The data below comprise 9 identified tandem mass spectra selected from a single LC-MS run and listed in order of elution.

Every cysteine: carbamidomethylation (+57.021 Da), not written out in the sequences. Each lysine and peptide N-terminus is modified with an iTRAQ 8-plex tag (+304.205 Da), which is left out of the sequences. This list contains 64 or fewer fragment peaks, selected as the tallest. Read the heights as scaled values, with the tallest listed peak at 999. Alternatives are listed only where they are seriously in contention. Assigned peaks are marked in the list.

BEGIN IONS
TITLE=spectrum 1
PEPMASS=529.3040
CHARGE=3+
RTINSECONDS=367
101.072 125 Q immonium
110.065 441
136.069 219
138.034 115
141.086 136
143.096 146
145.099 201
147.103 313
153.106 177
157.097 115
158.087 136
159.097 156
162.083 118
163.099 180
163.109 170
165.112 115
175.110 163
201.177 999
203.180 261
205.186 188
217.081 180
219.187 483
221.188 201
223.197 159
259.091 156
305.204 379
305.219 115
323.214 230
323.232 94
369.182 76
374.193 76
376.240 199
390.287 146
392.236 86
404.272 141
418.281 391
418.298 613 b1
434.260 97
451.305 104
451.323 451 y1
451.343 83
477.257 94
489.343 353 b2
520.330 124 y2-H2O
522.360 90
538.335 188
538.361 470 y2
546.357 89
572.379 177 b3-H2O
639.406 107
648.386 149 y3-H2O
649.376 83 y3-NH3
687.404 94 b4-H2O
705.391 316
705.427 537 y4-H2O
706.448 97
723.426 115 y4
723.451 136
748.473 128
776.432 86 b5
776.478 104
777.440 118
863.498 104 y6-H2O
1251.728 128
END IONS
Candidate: IATDASGQSK
Chance of being right: 99%
Molecular formula: C53[13C]14H116N18[15N]2O23; Bonds covered: 6 of 9; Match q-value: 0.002; Residues whose order the peaks leave open: T3-A5, G7-Q8

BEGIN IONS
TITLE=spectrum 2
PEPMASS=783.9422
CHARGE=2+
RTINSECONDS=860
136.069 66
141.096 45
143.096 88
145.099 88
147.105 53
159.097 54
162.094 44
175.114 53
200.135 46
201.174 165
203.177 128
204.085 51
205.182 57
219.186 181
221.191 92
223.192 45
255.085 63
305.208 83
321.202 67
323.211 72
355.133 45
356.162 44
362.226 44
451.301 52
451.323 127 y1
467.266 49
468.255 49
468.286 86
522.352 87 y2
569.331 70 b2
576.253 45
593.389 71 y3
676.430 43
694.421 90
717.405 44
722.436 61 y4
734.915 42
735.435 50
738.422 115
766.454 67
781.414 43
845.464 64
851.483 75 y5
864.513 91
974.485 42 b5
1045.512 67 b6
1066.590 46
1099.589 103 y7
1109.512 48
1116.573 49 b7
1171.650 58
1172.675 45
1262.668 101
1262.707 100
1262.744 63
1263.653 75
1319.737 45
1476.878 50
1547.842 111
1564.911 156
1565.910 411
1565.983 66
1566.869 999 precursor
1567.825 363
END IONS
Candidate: YTFEEAAK
Chance of being right: 90%
Molecular formula: C58[13C]14H111N15[15N]2O21; Bonds covered: 7 of 7; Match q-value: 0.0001; Residues whose order the peaks leave open: none

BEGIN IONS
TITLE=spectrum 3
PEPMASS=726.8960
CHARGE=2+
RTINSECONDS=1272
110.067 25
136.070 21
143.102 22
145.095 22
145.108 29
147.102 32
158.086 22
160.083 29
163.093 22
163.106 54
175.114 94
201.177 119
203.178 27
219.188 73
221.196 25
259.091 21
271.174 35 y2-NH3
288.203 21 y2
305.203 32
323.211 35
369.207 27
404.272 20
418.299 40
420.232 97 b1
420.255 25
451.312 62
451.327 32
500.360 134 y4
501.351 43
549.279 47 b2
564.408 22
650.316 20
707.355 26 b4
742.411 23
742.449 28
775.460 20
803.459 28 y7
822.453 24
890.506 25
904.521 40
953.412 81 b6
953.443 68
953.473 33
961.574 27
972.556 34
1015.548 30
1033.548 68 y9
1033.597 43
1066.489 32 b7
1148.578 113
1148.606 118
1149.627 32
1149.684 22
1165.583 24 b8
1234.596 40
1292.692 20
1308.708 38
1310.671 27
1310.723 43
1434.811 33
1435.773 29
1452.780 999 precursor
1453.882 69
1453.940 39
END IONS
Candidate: DETGMDLVIR
Chance of being right: 99%
Molecular formula: C54[13C]7H105N16[15N]O21S; Bonds covered: 7 of 9; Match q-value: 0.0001; Residues whose order the peaks leave open: M5-D6, I9-R10

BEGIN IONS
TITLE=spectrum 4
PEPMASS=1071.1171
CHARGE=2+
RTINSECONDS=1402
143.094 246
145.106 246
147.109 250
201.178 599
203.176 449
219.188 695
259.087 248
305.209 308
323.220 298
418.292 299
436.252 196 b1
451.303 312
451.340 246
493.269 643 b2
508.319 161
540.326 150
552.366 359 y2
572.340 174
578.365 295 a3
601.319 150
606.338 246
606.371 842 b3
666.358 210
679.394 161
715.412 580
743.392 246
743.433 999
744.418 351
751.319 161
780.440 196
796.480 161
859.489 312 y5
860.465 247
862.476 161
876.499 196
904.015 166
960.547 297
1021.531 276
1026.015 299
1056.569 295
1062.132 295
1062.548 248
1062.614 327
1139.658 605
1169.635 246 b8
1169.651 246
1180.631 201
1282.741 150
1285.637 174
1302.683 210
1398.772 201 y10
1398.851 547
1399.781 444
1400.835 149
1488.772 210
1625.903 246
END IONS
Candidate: MGLHPSEIISGYTK
Chance of being right: 99%
Molecular formula: C82[13C]14H157N23[15N]2O27S; Bonds covered: 7 of 13; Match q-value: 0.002; Residues whose order the peaks leave open: P5-I8, S10-Y12, T13-K14

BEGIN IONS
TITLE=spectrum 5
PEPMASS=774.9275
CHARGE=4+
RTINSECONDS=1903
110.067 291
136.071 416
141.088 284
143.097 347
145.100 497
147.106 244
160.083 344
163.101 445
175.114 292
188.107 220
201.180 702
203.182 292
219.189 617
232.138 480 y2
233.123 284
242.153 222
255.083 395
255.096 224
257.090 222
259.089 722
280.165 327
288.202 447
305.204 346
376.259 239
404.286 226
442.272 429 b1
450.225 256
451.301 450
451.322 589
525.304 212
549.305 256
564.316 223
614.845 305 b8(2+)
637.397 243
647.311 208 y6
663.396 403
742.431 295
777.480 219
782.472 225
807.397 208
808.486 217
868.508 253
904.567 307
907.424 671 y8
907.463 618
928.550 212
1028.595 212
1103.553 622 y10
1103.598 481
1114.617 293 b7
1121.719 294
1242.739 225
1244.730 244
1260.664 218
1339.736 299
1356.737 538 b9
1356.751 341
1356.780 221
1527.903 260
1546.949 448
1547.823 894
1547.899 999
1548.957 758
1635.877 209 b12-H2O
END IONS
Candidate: HGPIYLENQPLSVIQPVPYQTADGR
Chance of being right: 90%
Molecular formula: C133[13C]7H218N37[15N]O41; Bonds covered: 8 of 24; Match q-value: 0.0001; Residues whose order the peaks leave open: G2-E7, P10-Q15, P16-V17, P18-Y19, Q20-D23, G24-R25

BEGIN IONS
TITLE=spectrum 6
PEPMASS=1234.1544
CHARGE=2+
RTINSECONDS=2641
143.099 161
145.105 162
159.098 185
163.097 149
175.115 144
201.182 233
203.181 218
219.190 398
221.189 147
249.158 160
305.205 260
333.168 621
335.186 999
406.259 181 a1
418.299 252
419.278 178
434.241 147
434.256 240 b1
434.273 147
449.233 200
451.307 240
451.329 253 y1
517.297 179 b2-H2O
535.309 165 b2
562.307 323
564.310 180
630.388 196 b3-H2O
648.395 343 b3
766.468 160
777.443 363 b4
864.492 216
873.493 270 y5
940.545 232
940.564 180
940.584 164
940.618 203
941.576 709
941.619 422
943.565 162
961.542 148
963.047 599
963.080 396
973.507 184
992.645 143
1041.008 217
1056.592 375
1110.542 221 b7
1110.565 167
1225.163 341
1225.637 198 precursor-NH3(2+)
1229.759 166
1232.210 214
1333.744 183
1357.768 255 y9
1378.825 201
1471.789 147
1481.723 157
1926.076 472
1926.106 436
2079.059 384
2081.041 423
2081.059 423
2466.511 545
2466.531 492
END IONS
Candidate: ETIESMDEQNLSATYK
Chance of being right: 90%
Molecular formula: C91[13C]14H171N25[15N]2O38S; Bonds covered: 7 of 15; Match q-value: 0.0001; Protein match: Bet v I/Major latex protein domain-containing protein (Ahy_A08g040421, A0A445BZ50); Residues whose order the peaks leave open: S5-D7, E8-L11, S12-Y15

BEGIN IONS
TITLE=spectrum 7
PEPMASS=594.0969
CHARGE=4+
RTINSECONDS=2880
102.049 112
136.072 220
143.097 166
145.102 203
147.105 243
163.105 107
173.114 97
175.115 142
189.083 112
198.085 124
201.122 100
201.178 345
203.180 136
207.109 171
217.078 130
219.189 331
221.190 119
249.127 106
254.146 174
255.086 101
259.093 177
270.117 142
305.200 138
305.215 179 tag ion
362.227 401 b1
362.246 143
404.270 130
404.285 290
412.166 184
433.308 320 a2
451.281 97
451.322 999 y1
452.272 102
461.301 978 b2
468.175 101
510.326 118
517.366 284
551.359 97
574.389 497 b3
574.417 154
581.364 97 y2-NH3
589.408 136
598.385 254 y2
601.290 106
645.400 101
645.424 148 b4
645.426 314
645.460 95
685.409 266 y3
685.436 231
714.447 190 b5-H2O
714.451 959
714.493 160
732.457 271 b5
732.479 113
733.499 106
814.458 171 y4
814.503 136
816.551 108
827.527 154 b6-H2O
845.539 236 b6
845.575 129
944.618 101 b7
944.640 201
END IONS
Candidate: GVLASLVQSEGTIESFK
Chance of being right: 99%
Molecular formula: C92[13C]14H177N25[15N]2O33; Bonds covered: 11 of 16; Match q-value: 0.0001; Residues whose order the peaks leave open: Q8-I13

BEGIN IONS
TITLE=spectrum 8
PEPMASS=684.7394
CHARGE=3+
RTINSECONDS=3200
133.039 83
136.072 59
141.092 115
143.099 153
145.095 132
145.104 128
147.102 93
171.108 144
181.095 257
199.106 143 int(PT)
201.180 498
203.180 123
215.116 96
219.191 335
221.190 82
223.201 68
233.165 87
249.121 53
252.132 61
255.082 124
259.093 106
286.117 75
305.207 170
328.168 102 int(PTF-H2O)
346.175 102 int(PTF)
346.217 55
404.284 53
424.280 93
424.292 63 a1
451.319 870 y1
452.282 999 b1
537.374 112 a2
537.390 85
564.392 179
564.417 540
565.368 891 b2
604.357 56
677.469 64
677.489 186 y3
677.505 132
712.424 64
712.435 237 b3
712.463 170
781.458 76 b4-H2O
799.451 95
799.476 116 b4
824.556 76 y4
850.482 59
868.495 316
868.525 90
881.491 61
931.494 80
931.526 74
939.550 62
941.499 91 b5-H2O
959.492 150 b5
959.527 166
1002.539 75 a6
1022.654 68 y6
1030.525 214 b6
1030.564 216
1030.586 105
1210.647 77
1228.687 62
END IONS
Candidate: FLFSCAPTFLLK
Chance of being right: 99%
Molecular formula: C85[13C]14H154N20[15N]2O22S; Bonds covered: 9 of 11; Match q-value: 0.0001; Protein match: Peptidase A1 domain-containing protein (Ahy_A06g026521, A0A445CKP1); Residues whose order the peaks leave open: P7-T8

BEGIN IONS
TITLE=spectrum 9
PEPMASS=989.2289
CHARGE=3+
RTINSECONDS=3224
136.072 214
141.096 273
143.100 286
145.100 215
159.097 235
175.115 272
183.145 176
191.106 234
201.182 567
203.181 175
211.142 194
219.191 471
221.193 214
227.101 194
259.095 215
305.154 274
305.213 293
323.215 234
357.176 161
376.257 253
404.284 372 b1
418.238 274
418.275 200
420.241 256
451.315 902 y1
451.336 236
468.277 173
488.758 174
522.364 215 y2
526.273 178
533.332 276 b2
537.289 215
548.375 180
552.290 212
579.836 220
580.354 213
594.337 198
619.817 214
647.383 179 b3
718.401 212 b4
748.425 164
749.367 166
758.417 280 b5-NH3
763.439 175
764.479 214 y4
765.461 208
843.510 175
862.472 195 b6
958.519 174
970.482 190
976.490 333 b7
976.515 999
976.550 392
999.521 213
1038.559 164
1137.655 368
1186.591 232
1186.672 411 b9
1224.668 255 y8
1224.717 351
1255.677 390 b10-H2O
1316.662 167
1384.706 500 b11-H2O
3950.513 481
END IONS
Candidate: VENAGSNPISEILLSFPENQAK
Chance of being right: 90%
Molecular formula: C117[13C]14H213N33[15N]2O42; Bonds covered: 11 of 21; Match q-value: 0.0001; Residues whose order the peaks leave open: G5-S6, P8-I9, S10-L14, S15-E18, N19-Q20

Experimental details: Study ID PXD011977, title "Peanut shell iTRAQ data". The origin of the sample is Arachis hypogaea. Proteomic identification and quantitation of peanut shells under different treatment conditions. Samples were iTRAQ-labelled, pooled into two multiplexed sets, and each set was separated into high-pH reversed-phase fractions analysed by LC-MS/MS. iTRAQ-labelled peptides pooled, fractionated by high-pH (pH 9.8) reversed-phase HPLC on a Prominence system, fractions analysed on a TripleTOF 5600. Conditions of this sample: run type: fraction series; material: shell; extract: high-pH reversed-phase peptide fraction; itraq channels: mixed treatment conditions. The protease used was trypsin. Data were collected on TripleTOF 5600.